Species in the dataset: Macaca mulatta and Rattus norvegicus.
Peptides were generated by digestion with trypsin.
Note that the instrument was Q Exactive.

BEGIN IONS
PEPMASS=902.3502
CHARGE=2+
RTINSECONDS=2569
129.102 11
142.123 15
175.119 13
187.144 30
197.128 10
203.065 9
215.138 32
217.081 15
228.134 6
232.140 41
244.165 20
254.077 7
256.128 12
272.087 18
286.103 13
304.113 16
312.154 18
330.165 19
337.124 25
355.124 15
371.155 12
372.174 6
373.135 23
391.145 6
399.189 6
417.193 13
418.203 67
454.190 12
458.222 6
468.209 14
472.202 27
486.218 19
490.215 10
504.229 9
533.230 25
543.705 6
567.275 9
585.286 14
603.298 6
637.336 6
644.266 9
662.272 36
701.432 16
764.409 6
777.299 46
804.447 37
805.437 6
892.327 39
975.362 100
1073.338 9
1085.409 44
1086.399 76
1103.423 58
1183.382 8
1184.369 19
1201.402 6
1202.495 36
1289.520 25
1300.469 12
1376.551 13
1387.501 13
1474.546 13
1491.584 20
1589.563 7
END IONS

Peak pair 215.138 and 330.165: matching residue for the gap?
Taking the difference yields 115.027, in agreement with aspartate (D), residue mass 115.027.

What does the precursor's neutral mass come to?
It comes to 1802.686 Da, via (m/z − 1.00728) × 2.

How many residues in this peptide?
16 residues.

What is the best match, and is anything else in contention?
ITDSSVQT[Phospho]DDEDGEGR
Match probability: 0.99
Other possibilities: -

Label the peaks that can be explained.
y1 at 175.119, y2 at 232.140, y4 at 418.203, y5 at 533.230, y6 at 662.272, y7 at 777.299, y8 at 892.327, y9 at 1073.338, y10 at 1201.402, y11 at 1300.469, y12 at 1387.501, y14 at 1589.563, b2 at 215.138, b3 at 330.165, b4 at 417.193, b5 at 504.229, b6 at 603.298, y6-18 at 644.266, y9-98 at 975.362, y10-98 at 1103.423, y10-18 at 1183.382, y10-17 at 1184.369, y11-98 at 1202.495, y12-98 at 1289.520, y13-98 at 1376.551, y14-98 at 1491.584, b2-18 at 197.128, b3-18 at 312.154, b4-18 at 399.189, b5-18 at 486.218, b6-18 at 585.286, a2 at 187.144, DS internal at 203.065, TD internal at 217.081, VQ internal at 228.134, TDS-18 internal at 286.103, TDS internal at 304.113, TDSS internal at 391.145

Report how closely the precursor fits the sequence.
Calc. m/z 902.3495, error +0.8 ppm.

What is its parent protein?
Zinc finger piccolo-type domain-containing protein (EGK_11633, G7MIM0, Macaca mulatta), residues 2596 to 2611 (not unique: other genes encoding it, 1).

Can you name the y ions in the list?
y1, y2, y4, y5, y6, y7, y8, y9, y10, y11, y12 and y14.